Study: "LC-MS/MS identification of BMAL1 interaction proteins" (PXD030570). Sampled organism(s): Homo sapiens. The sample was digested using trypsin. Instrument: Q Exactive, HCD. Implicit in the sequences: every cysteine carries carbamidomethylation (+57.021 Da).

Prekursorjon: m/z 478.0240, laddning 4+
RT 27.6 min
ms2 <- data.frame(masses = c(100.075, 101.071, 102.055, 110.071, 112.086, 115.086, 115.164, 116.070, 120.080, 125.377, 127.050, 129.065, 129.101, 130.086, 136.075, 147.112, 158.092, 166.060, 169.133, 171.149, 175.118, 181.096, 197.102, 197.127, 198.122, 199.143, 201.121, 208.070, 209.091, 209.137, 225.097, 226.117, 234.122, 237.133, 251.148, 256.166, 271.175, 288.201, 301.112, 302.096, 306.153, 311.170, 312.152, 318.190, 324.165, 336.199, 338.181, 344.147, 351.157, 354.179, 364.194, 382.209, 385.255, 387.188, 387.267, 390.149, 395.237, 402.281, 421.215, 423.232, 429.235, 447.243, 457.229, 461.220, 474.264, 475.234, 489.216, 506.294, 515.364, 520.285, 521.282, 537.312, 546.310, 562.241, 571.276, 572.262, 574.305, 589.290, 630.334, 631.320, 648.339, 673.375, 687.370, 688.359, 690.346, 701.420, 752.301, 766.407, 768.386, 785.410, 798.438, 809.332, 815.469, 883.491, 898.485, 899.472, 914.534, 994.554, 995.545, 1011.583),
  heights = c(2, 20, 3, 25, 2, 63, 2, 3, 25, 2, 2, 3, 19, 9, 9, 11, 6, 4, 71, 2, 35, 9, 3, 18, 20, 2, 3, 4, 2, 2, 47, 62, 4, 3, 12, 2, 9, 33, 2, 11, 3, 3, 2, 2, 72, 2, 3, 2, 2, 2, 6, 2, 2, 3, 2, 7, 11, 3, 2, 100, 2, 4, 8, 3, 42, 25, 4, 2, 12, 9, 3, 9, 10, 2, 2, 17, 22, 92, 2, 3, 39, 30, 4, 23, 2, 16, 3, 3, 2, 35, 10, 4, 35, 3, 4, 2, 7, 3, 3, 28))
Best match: LHSHVVPQPVNGEIRVK
ID confidence: very high, 99%
Also possible: none in contention
Chemical formula: C85H141N27O23
Monoisotopic mass: 1908.0694 Da
Mass error: -1.3 ppm
Intensity explained: 39%
Backbone bonds with an ion: 12 of 16
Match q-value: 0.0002
Source protein: Basic helix-loop-helix ARNT-like protein 1 (BMAL1, O00327)
Position in protein: 320-336
Organism: Homo sapiens
Observed mass: 1908.067 Da
Order not fixed by the main ion series: L1-H2, P7-Q8, G12-E13, R15-V16
Peak assignments: Q immonium at 101.071, E immonium at 102.055, H immonium at 110.071, R-NH3 immonium at 112.086, y1-H2O at 129.101, y1-NH3 at 130.086, y1 at 147.112, b2 at 251.148, internal-NGE at 301.112, internal-SHV-H2O at 306.153, internal-PVN at 311.170, internal-SHV at 324.165, internal-HVV at 336.199, b3 at 338.181, y3-NH3 at 385.255, y3 at 402.281, internal-SHVV at 423.232, a4 at 447.243, b4-H2O at 457.229, internal-HSHV at 461.220, b4 at 475.234, y9²⁺ at 506.294, y4 at 515.364, a5 at 546.310, b5 at 574.305, b6 at 673.375, y6 at 701.420, y7-NH3 at 798.438, y7 at 815.469, b8 at 898.485, y8 at 914.534, y9-NH3 at 994.554, b9 at 995.545, y9 at 1011.583